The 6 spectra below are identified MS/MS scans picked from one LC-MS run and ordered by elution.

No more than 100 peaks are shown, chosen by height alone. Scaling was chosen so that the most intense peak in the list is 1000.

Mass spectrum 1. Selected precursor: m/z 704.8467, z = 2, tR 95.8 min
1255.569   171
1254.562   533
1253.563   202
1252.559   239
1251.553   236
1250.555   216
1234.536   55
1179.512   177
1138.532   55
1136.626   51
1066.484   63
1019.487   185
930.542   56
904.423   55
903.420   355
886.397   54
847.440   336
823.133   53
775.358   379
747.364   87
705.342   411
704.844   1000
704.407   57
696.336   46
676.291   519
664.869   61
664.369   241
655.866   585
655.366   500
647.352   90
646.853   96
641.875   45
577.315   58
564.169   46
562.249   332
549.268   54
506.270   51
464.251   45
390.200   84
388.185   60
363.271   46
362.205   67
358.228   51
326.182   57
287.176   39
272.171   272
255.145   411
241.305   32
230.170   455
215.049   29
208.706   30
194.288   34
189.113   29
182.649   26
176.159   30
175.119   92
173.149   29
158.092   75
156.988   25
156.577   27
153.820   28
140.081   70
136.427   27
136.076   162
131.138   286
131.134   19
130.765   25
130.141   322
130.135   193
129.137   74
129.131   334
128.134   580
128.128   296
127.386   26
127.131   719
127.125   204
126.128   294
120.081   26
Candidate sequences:
1) [TMT6plex]-C[Carbamidomethyl]GDNVQYAPR | firm, 99%
PTMs: a TMT 6/10/11-plex tag on the N-terminus and carbamidomethylation on C1 | Precursor error: +1.5 ppm | Neutral mass: 1407.679 Da | Residues whose order the peaks leave open: G2-D3
Matched peaks:
- parent²⁺, 704.84
- tag reporter, 127.13
- tag reporter, 128.13
- b(4), 676.29
- intact tag, 230.17
- y(2)-NH3, 255.15
- parent²⁺ M+1, 705.34
- b(5), 775.36
- b(6), 903.42
- y(7), 847.44
- tag reporter, 129.13
- b(3), 562.25
- tag reporter, 130.14
- tag reporter, 128.13
- tag reporter, 126.13
- tag reporter, 131.14
- y(2), 272.17
- tag reporter, 127.13
- tag reporter, 130.14
- y(9), 1019.49
- Imm-Y, 136.08
- y(1), 175.12
- a(5), 747.36
- b(1), 390.20
- y(1)-NH3, 158.09
- tag reporter, 129.14
- a(1), 362.21
- b(7), 1066.48
- y(3)-NH3, 326.18
- b(6) M+1, 904.42
- b(6)-NH3, 886.40
- y(4), 506.27
- parent-NH3²⁺, 696.34
- tag reporter, 131.13

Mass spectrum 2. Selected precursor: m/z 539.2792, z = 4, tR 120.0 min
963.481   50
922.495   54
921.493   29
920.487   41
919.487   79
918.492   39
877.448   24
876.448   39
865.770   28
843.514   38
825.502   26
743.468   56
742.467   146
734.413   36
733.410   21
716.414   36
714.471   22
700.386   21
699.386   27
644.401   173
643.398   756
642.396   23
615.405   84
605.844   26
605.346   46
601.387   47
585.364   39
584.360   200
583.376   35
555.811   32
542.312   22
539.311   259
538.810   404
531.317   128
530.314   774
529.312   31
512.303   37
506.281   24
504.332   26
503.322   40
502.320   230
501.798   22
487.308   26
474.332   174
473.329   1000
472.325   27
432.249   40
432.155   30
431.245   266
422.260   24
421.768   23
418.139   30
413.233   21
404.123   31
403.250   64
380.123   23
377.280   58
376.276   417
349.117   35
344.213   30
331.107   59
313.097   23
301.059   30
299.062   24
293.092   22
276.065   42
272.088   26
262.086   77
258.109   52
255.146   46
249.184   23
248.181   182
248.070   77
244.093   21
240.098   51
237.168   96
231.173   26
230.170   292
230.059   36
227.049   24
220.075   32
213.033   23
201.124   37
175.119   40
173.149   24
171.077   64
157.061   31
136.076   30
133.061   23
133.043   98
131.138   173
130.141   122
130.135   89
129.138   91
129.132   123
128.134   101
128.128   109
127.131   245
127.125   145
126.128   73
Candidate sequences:
1) [TMT6plex]-GGSVLVTC[Carbamidomethyl]STSC[Carbamidomethyl]DQPK[TMT6plex] | firm, 99%
PTMs: a TMT 6/10/11-plex tag on the N-terminus, carbamidomethylation on C8, carbamidomethylation on C12 and a TMT 6/10/11-plex tag on K16 | Precursor error: +0.7 ppm | Neutral mass: 2153.088 Da | Residues whose order the peaks leave open: G1-G2, C8-T10
Matched peaks:
- y(2), 473.33
- b(4), 530.31
- b(5), 643.40
- y(1), 376.28
- intact tag, 230.17
- b(3), 431.25
- tag reporter, 127.13
- a(4), 502.32
- y(3)-NH3, 584.36
- y(2) M+1, 474.33
- tag reporter, 131.14
- b(5) M+1, 644.40
- b(6), 742.47
- tag reporter, 127.13
- b(4) M+1, 531.32
- tag reporter, 129.13
- tag reporter, 130.14
- tag reporter, 128.13
- tag reporter, 128.13
- Imm-C(cam), 133.04
- y(2)²⁺, 237.17
- tag reporter, 129.14
- tag reporter, 130.14
- a(5), 615.41
- int. C[Carbamidomethyl]S, 248.07
- int. TC[Carbamidomethyl], 262.09
- tag reporter, 126.13
- a(3), 403.25
- int. TC[Carbamidomethyl]S-H2O, 331.11
- y(1) M+1, 377.28
- b(6) M+1, 743.47
- y(6), 963.48
- y(3), 601.39
- int. C[Carbamidomethyl]D, 276.07
- a(4) M+1, 503.32
- b(3) M+1, 432.25
- y(3)-NH3 M+1, 585.36
- y(5), 876.45
- b(7), 843.51
- b(4)-H2O, 512.30
- int. VT, 201.12
- int. C[Carbamidomethyl]S-H2O, 230.06
- y(4), 716.41
- y(3)-H2O, 583.38
- int. TC[Carbamidomethyl]S, 349.12
- int. C[Carbamidomethyl]S-CO, 220.08
- int. C[Carbamidomethyl]DQ, 404.12
- b(2), 344.21
- y(4)-NH3, 699.39
- b(7)-H2O, 825.50
- intact tag M+1, 231.17
- y(5) M+1, 877.45
- a(6), 714.47
- b(3)-H2O, 413.23
- int. DQ, 244.09
- y(4)-NH3 M+1, 700.39

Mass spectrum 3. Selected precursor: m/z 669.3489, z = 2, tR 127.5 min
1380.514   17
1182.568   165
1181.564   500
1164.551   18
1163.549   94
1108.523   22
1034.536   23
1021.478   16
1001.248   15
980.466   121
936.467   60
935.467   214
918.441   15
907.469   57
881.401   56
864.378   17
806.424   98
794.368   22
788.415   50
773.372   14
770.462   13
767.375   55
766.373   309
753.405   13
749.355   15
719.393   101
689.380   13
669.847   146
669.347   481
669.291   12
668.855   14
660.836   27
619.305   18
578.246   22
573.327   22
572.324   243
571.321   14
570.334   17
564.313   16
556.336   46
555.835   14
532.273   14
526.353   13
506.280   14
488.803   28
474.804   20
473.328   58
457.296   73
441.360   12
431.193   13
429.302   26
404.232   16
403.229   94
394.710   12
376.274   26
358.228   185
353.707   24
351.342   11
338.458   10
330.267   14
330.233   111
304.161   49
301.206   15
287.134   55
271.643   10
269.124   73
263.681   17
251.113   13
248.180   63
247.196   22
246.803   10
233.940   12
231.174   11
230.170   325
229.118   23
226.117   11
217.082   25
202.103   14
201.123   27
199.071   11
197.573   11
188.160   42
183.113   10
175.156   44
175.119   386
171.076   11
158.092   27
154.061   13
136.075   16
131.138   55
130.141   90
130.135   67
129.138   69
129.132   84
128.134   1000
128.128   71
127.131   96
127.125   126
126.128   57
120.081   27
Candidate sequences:
1) [TMT6plex]-QVDFSEVER | firm, 99%
PTMs: a TMT 6/10/11-plex tag on the N-terminus | Precursor error: +0.5 ppm | Neutral mass: 1336.683 Da | Residues whose order the peaks leave open: none
Matched peaks:
- tag reporter, 128.13
- parent²⁺, 669.35
- y(1), 175.12
- intact tag, 230.17
- y(6), 766.37
- b(3), 572.32
- b(6), 935.47
- b(1), 358.23
- parent²⁺ M+1, 669.85
- tag reporter, 127.13
- y(8), 980.47
- a(1), 330.23
- b(4), 719.39
- b(5), 806.42
- tag reporter, 127.13
- y(3), 403.23
- tag reporter, 130.14
- tag reporter, 129.13
- b(2), 457.30
- tag reporter, 128.13
- tag reporter, 129.14
- tag reporter, 130.14
- b(6) M+1, 936.47
- a(6), 907.47
- tag reporter, 126.13
- y(7), 881.40
- y(6) M+1, 767.38
- tag reporter, 131.14
- y(2)-NH3, 287.13
- b(5)-H2O, 788.42
- y(2), 304.16
- Imm-F, 120.08
- int. EV-CO, 201.12
- y(1)-NH3, 158.09
- parent-NH3²⁺, 660.84
- a(2), 429.30
- int. SE, 217.08
- b(7), 1034.54
- int. EV, 229.12
- b(3) M+1, 573.33
- y(5), 619.31
- y(7)-NH3, 864.38
- y(3) M+1, 404.23
- b(6)-NH3, 918.44
- y(4), 532.27
- int. SE-H2O, 199.07
- intact tag M+1, 231.17

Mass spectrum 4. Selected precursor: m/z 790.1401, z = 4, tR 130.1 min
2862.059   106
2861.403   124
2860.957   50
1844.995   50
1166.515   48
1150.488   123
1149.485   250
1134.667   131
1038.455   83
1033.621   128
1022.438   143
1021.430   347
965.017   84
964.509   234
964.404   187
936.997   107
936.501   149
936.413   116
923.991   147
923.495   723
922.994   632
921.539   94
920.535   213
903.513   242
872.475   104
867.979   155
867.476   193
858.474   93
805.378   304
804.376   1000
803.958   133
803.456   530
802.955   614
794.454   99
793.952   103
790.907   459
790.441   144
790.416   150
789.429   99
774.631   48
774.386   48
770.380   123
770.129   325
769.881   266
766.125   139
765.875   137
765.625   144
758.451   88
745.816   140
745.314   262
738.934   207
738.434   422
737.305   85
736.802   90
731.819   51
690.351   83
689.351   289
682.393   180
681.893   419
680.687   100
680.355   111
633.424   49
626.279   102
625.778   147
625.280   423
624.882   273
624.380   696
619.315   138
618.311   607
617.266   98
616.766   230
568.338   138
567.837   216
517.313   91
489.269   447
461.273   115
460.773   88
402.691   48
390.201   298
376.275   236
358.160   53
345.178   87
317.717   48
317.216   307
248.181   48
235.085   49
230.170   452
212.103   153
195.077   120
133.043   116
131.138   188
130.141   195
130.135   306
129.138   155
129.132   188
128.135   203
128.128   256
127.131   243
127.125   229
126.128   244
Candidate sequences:
1) [TMT6plex]-C[Carbamidomethyl]VEADC[Carbamidomethyl]GQM[Oxidation]QEELDLTISAETRK[TMT6plex] | good, 90%
PTMs: a TMT 6/10/11-plex tag on the N-terminus, carbamidomethylation on C1, carbamidomethylation on C6, oxidation on M9 and a TMT 6/10/11-plex tag on K23 | Precursor error: +5.4 ppm | Neutral mass: 3156.531 Da | Residues whose order the peaks leave open: M9-Q10, S18-E20, T21-R22
Matched peaks:
- b(5), 804.38
- y(14)-NH3²⁺ M+1, 923.50
- y(9)²⁺, 624.38
- y(14)-NH3²⁺, 922.99
- y(12)²⁺, 802.96
- b(3), 618.31
- y(12)²⁺ M+1, 803.46
- intact tag, 230.17
- b(2), 489.27
- y(11)²⁺, 738.43
- y(10)²⁺, 681.89
- b(7), 1021.43
- y(3)²⁺, 317.22
- tag reporter, 130.14
- b(5) M+1, 805.38
- b(1), 390.20
- b(4), 689.35
- y(9)²⁺ M+1, 624.88
- tag reporter, 128.13
- b(8), 1149.49
- tag reporter, 126.13
- tag reporter, 127.13
- y(6)-NH3, 903.51
- y(1), 376.28
- tag reporter, 127.13
- y(8)²⁺, 567.84
- y(6), 920.54
- y(11)²⁺ M+1, 738.93
- tag reporter, 128.14
- tag reporter, 130.14
- y(13)²⁺, 867.48
- tag reporter, 131.14
- tag reporter, 129.13
- b(6), 964.40
- y(10)²⁺ M+1, 682.39
- tag reporter, 129.14
- y(13)²⁺ M+1, 867.98
- y(14)-NH3²⁺ M+2, 923.99
- b(7) M+1, 1022.44
- b(3) M+1, 619.32
- y(8)²⁺ M+1, 568.34
- y(12)²⁺ M+2, 803.96
- y(8), 1134.67
- y(7), 1033.62
- b(8) M+1, 1150.49
- a(6), 936.41
- Imm-C(cam), 133.04
- a(2), 461.27
- y(12)-H2O²⁺, 793.95
- y(12)-H2O²⁺ M+1, 794.45
- y(6) M+1, 921.54
- y(13)-H2O²⁺, 858.47
- y(7)²⁺, 517.31
- y(6)²⁺, 460.77
- b(4) M+1, 690.35
- int. ELD, 358.16
- y(14)-NH3, 1845.00
- y(3), 633.42
- y(3)²⁺ M+1, 317.72

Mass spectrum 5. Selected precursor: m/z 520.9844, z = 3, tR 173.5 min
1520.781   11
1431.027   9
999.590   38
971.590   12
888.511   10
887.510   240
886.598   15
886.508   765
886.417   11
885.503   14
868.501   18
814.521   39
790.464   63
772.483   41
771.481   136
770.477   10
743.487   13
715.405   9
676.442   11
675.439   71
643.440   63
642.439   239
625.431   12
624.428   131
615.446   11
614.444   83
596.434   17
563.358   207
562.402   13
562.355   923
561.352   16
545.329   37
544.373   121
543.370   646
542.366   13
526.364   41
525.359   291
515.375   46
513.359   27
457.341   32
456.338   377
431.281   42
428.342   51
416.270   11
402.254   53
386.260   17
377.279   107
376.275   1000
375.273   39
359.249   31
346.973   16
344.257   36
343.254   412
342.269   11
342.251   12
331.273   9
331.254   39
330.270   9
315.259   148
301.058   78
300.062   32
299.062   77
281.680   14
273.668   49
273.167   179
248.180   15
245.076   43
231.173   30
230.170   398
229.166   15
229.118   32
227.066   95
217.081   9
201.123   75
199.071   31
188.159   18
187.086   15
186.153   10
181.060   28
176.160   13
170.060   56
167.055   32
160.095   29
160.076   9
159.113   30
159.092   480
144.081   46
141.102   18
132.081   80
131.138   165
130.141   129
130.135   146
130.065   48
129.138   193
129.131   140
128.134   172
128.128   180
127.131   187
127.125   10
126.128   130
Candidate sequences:
1) [TMT6plex]-LISVEDLWK[TMT6plex] | firm, 99%
PTMs: a TMT 6/10/11-plex tag on the N-terminus and a TMT 6/10/11-plex tag on K9 | Precursor error: -1.0 ppm | Neutral mass: 1559.931 Da | Residues whose order the peaks leave open: none
Matched peaks:
- y(1), 376.28
- y(2), 562.36
- b(6), 886.51
- b(3), 543.37
- Imm-W, 159.09
- b(1), 343.25
- intact tag, 230.17
- b(2), 456.34
- b(3)-H2O, 525.36
- b(6) M+1, 887.51
- b(4), 642.44
- y(2) M+1, 563.36
- tag reporter, 129.14
- tag reporter, 127.13
- tag reporter, 128.13
- y(2)-NH3²⁺, 273.17
- tag reporter, 128.13
- tag reporter, 131.14
- a(1), 315.26
- tag reporter, 130.14
- tag reporter, 129.13
- b(5), 771.48
- b(4)-H2O, 624.43
- tag reporter, 126.13
- tag reporter, 130.14
- b(3) M+1, 544.37
- y(1) M+1, 377.28
- int. ED-H2O, 227.07
- a(4), 614.44
- int. IS, 201.12
- y(3), 675.44
- b(4) M+1, 643.44
- y(4), 790.46
- a(2), 428.34
- y(2)-NH3²⁺ M+1, 273.67
- a(3), 515.38
- int. ED, 245.08
- b(5) M+1, 772.48
- b(3)-H2O M+1, 526.36
- b(7), 999.59
- y(2)-NH3, 545.33
- b(1) M+1, 344.26
- b(2) M+1, 457.34
- int. VE, 229.12
- y(1)-NH3, 359.25
- intact tag M+1, 231.17
- Imm-W M+1, 160.10
- b(6)-H2O, 868.50
- y(2)²⁺, 281.68
- a(5), 743.49
- b(4)-H2O M+1, 625.43
- y(3) M+1, 676.44
- a(4) M+1, 615.45
- b(6) M+2, 888.51
- tag reporter, 127.13
- int. ED-CO, 217.08

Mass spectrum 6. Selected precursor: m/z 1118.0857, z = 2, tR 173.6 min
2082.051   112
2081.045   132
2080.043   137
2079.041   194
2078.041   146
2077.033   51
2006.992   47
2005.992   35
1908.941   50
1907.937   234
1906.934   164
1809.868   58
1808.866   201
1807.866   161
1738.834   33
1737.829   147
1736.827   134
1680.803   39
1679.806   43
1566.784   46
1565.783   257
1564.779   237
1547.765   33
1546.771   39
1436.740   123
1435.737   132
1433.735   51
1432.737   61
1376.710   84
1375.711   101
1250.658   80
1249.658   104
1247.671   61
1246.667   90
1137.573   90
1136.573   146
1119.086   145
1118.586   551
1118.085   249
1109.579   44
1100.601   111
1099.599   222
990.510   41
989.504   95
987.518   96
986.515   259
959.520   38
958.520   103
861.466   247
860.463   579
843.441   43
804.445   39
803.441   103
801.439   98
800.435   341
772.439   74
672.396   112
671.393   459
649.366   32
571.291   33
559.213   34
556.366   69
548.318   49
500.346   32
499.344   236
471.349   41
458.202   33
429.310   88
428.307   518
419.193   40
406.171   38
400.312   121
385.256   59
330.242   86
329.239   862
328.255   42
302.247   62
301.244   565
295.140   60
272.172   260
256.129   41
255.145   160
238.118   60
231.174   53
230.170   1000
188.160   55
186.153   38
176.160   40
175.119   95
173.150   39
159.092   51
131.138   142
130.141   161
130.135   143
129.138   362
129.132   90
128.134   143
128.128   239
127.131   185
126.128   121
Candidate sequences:
1) [TMT6plex]-VVAGDEWLFEGPGTYIPR | firm, 99%
PTMs: a TMT 6/10/11-plex tag on the N-terminus | Precursor error: -0.3 ppm | Neutral mass: 2234.157 Da | Residues whose order the peaks leave open: P12-G13
Matched peaks:
- intact tag, 230.17
- b(1), 329.24
- y(8), 860.46
- a(1), 301.24
- parent²⁺ M+1, 1118.59
- b(2), 428.31
- b(5), 671.39
- tag reporter, 129.14
- b(6), 800.44
- y(2), 272.17
- b(7), 986.52
- y(13) M+1, 1565.78
- parent²⁺, 1118.09
- y(8) M+1, 861.47
- tag reporter, 128.13
- y(13), 1564.78
- b(3), 499.34
- y(17) M+1, 1907.94
- b(8), 1099.60
- y(16) M+1, 1808.87
- tag reporter, 127.13
- y(17), 1906.93
- tag reporter, 130.14
- y(16), 1807.87
- y(2)-NH3, 255.15
- y(15) M+1, 1737.83
- y(10), 1136.57
- parent²⁺ M+2, 1119.09
- tag reporter, 128.13
- tag reporter, 130.14
- tag reporter, 131.14
- y(15), 1736.83
- y(12), 1435.74
- y(12) M+1, 1436.74
- tag reporter, 126.13
- a(2), 400.31
- b(5) M+1, 672.40
- b(8) M+1, 1100.60
- y(11), 1249.66
- y(7), 803.44
- a(7), 958.52
- b(10), 1375.71
- b(6) M+1, 801.44
- b(7) M+1, 987.52
- y(1), 175.12
- y(9), 989.50
- b(9), 1246.67
- tag reporter, 129.13
- y(10) M+1, 1137.57
- b(2) M+1, 429.31
- b(1) M+1, 330.24
- b(10) M+1, 1376.71
- y(11) M+1, 1250.66
- a(6), 772.44
- b(4), 556.37
- a(1) M+1, 302.25
- b(9) M+1, 1247.67
- b(11), 1432.74
- int. PGT-H2O, 238.12
- y(3), 385.26
- y(16) M+2, 1809.87
- intact tag M+1, 231.17
- b(11) M+1, 1433.74
- Imm-W, 159.09
- y(17) M+2, 1908.94
- y(4), 548.32
- y(13) M+2, 1566.78
- parent-NH3²⁺, 1109.58
- y(8)-NH3, 843.44
- y(14), 1679.81
- a(3), 471.35
- y(9) M+1, 990.51
- int. PGT, 256.13
- int. PGTY, 419.19
- y(7) M+1, 804.45
- y(13)-H2O, 1546.77
- y(14) M+1, 1680.80
- a(7) M+1, 959.52
- y(13)-H2O M+1, 1547.77
- y(15) M+2, 1738.83
- b(3) M+1, 500.35
- y(5), 649.37

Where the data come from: The sample is from Homo sapiens. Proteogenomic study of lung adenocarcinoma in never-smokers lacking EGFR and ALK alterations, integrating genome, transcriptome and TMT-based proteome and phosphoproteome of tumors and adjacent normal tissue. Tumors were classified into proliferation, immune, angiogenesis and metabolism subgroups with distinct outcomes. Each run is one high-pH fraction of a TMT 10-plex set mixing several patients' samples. Sample details: material: lung tissue; clinical group: never-smoker lung adenocarcinoma without EGFR or ALK alteration; extract: tryptic peptides, high-pH reversed-phase fraction, global proteome; fraction: 18. Digestion was done with trypsin. Instrument: Q Exactive, HCD.